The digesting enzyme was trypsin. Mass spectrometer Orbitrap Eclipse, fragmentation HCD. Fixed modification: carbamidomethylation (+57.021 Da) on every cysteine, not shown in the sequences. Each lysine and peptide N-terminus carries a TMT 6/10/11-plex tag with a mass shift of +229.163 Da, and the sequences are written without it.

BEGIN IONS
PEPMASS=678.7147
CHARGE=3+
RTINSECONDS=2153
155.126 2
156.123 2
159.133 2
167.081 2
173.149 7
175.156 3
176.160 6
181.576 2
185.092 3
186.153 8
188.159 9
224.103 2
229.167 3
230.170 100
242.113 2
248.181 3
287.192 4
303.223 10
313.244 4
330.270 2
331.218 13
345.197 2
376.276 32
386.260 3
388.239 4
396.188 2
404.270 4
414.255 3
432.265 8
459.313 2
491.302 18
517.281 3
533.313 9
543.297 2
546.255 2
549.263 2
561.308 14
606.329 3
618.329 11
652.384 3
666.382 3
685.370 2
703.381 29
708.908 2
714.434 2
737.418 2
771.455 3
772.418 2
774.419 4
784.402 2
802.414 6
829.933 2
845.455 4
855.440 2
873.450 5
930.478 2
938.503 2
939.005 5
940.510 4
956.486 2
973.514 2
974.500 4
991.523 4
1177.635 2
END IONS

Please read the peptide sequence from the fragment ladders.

The precursor has m/z 678.7147 and charge 3+, which gives a neutral mass of 2033.122 Da.

y ions in order from the C-terminus, measured from water plus a proton (19.018):
y1 376.276: +357.258 = K(+229.16)
y2 491.302: +115.026 = D
y3 606.329: +115.027 = D
y4 703.381: +97.052 = P
Step from the last y ion to MH+: 1330.75 = a gap, not read here

b fragments, read from the N-terminus, starting with one proton (1.007):
b1 331.218: +330.211 = T with the terminal +229.16
b2 432.265: +101.047 = T
b3 561.308: +129.043 = E
b4 618.329: +57.021 = G
b6 802.414: +184.085 = a mass that would fit P + S
b7 873.450: +71.036 = A
b8 974.500: +101.050 = T

The complement of y 703.381 lies 357.26 from b 974.500: K(+229.16)

Result: TTEG{184.085}ATKPDDK, incomplete where a mass is shown.

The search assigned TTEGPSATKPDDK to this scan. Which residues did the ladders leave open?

PS weighs 184.085, for the gap of 184.085.
Calculated mass 2033.125 Da; observed 2033.122 Da.

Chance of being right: 99%
Matched peaks:
y1: 376.276
y2: 491.302
y3: 606.329
y4: 703.381
y9^2: 708.908
y10^2: 737.418
b1: 331.218
b2: 432.265
b3: 561.308
b4: 618.329
b6: 802.414
b7: 873.450
b8: 974.500
b9^2: 666.382
b11^2: 772.418
b12^2: 829.933
y4-18: 685.370
b2-18: 414.255
b3-18: 543.297
b6-18: 784.402
b7-18: 855.440
b8-18: 956.486
a1: 303.223
a2: 404.270
a3: 533.313
a6: 774.419
a7: 845.455
int(PS-18): 167.081
int(PS): 185.092
int(GPS-18): 224.103
int(GPS): 242.113
int(TK): 459.313
int(PSATK): 714.434
whole tag: 230.170